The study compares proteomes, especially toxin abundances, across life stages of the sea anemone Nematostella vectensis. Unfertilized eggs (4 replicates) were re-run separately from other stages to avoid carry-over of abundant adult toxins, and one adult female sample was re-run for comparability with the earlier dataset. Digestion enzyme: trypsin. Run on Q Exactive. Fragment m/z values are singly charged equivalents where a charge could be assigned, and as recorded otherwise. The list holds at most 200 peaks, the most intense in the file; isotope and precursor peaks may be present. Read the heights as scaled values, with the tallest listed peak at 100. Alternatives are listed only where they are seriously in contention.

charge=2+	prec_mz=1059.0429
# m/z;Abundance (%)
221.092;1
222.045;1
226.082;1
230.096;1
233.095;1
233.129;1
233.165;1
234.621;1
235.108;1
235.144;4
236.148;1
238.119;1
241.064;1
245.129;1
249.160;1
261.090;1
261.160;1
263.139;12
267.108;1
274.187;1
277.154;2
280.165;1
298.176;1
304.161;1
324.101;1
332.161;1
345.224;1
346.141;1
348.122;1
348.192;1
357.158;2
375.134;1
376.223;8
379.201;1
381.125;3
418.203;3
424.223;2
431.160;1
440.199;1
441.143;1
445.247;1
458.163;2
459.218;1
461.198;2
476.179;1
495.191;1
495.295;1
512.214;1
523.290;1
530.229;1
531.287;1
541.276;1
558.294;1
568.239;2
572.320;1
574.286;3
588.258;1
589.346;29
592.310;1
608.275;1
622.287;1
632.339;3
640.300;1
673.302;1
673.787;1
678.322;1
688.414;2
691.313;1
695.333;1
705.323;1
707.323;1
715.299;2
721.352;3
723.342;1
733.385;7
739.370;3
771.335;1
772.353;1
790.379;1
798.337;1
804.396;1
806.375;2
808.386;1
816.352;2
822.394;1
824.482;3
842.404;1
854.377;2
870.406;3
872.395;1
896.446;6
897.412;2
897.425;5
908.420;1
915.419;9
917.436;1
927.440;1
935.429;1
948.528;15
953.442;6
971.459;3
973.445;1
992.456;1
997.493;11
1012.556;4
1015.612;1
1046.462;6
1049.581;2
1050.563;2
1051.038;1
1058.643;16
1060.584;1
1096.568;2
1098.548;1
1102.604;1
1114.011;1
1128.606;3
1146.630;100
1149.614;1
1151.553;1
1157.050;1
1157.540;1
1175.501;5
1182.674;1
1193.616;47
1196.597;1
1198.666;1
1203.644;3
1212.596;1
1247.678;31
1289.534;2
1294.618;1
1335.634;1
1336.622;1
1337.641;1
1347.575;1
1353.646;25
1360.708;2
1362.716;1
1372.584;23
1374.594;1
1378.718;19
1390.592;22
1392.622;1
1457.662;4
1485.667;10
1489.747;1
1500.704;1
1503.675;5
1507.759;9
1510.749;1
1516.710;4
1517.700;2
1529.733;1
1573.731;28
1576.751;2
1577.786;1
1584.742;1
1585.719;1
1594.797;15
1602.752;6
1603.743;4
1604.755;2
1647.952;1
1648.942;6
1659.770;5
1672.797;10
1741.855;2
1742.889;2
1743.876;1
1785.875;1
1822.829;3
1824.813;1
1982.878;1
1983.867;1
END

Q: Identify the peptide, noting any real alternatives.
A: VYLFSEMTPTPYVPFAVR
Probability correct: 99%

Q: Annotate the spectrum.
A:
mz,ion
1146.630,y10
1247.678,y11
589.346,y5
1378.718,y12
948.528,y8
1594.797,y14
263.139,b2
1507.759,y13
376.223,b3
953.442,b8-H2O
235.144,a2
739.370,b6
971.459,b8
870.406,b7
721.352,b6-H2O
688.414,y6
1741.855,y15
1049.581,y9
277.154,internal YL
1360.708,y12-H2O
424.223,internal YLF
523.290,b4
495.295,a4
261.160,internal LF
592.310,b5-H2O
261.090,internal EM
348.122,internal SEM
495.191,internal FSEM
572.320,y5-NH3
558.294,internal PTPYV
1489.747,y13-H2O
348.192,internal LFS
1151.553,b10-H2O
274.187,y2
233.165,internal LF-CO
345.224,y3
249.160,internal YL-CO
235.108,internal FS
236.148,a2 M+1
245.129,b2-H2O
233.095,internal MT

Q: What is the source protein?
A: Phosphoglucomutase-2 (NEMVEDRAFT_v1g163252, A7RVP4), residues 131 to 148.

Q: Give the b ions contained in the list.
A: b2, b3, b4, b6, b7 and b8.

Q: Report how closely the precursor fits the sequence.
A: The error is +0.4 ppm, given a calculated m/z of 1059.0424.